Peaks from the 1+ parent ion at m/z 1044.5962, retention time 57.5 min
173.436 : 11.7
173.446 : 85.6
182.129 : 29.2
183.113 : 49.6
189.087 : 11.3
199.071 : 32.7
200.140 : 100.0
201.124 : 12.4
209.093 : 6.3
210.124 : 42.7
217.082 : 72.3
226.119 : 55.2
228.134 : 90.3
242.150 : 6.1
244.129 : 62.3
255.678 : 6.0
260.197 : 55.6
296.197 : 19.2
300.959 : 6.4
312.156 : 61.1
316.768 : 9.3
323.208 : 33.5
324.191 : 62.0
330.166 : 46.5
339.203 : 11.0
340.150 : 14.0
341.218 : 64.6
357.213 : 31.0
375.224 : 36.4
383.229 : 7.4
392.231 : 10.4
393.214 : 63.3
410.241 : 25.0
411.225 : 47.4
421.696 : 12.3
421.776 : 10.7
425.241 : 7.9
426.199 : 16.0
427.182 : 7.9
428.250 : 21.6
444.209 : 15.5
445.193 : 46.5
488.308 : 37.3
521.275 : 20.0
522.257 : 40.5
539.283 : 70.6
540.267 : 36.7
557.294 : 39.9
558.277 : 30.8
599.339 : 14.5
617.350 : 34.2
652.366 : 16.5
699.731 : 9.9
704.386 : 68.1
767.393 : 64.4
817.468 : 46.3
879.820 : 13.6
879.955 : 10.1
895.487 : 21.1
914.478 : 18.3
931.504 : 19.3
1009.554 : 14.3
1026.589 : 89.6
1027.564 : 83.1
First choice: QVISELDKL
Conf.: 99%
Runners-up: none
Calculated monoisotopic mass: 1043.5863 Da | Mass error: +2.5 ppm | Cleavages seen: 6 of 8 | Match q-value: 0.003 | Protein match: Disks large homolog 5 (DLG5, Q8TDM6) | Protein positions: 441-449 | Neutral mass: 1043.589 Da
Fragment annotation: 183.113 [internal-IS-H2O] | 189.087 [internal-SE-CO] | 199.071 [internal-SE-H2O] | 200.140 [a2] | 201.124 [internal-IS] | 217.082 [internal-SE] | 228.134 [b2] | 244.129 [internal-DK] | 260.197 [y2] | 312.156 [internal-ISE-H2O] | 330.166 [internal-ISE] | 341.218 [b3] | 357.213 [y3-H2O] | 375.224 [y3] | 410.241 [b4-H2O] | 411.225 [b4-NH3] | 428.250 [b4] | 445.193 [internal-SELD] | 488.308 [y4] | 539.283 [b5-H2O] | 540.267 [b5-NH3] | 557.294 [b5] | 599.339 [y5-H2O] | 617.350 [y5] | 652.366 [b6-H2O] | 704.386 [y6] | 767.393 [b7-H2O] | 817.468 [y7] | 895.487 [b8-H2O] | 1026.589 [prec-H2O] | 1027.564 [prec-NH3]

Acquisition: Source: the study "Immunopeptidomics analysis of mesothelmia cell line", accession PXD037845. Source species: Homo sapiens. Protease: none. The instrument was Orbitrap Fusion.